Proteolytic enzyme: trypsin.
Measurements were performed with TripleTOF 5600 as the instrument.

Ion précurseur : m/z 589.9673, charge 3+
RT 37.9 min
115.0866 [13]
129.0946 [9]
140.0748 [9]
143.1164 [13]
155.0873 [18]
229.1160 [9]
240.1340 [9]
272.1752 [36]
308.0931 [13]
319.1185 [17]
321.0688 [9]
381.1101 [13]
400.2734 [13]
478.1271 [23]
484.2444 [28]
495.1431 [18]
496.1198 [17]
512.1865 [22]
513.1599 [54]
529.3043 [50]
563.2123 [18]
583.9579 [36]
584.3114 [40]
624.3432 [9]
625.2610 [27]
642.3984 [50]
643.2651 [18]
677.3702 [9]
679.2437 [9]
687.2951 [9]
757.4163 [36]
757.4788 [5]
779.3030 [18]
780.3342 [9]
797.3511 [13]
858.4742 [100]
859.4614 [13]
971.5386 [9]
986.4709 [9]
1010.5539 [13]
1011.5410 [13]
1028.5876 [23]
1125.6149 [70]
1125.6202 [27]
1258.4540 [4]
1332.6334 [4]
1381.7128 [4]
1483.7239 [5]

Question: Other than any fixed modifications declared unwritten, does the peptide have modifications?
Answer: No, none to report.

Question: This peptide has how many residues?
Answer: Length: 16 residues.

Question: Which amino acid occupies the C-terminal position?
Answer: Residue: arginine (R).

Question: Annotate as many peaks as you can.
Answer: 272.1752 = y_2 | 400.2734 = y_3 | 529.3043 = y_4 | 642.3984 = y_5 | 757.4163 = y_6 | 858.4742 = y_7 | 971.5386 = y_8 | 1028.5876 = y_9 | 1125.6202 = y_10 | 677.3702 = y_12^2 | 643.2651 = b_6 | 797.3511 = b_8 | 1010.5539 = y_9-H2O | 1011.5410 = y_9-NH3 | 513.1599 = b_5-NH3 | 625.2610 = b_6-H2O | 583.9579 = parent-H2O^3 | 484.2444 = int. PGLTD

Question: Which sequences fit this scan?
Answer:
  QGDNDLPGLTDIEKPR: 99%

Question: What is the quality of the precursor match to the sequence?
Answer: Calculated m/z 589.9672 implies an error of +0.1 ppm.

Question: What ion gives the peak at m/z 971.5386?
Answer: The ion at m/z 971.5386 is y_8, corresponding to the last 8 residues (LTDIEKPR), charge 1+.

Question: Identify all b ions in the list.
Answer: b6 and b8.